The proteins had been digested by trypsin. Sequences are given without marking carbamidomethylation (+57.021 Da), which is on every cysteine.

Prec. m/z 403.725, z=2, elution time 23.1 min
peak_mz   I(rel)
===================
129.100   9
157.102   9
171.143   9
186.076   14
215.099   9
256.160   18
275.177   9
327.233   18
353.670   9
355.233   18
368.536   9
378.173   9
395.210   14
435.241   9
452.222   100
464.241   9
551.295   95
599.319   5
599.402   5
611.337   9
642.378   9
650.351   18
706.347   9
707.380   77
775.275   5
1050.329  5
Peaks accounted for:
| m/z | ion |
|---|---|
| 395.210 | y3 |
| 452.222 | y4 |
| 551.295 | y5 |
| 650.351 | y6 |
| 707.380 | y7 |
| 157.102 | b2 |
| 256.160 | b3 |
| 355.233 | b4 |
| 378.173 | y3-NH3 |
| 129.100 | a2 |
| 327.233 | a4 |
Possible sequences:
- VGVVGYGR (0.99)
Formula: C36H59N11O10; Calculated monoisotopic mass: 805.4446 Da; Share of listed intensity explained: 76%; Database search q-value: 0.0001; Measured neutral mass: 805.435 Da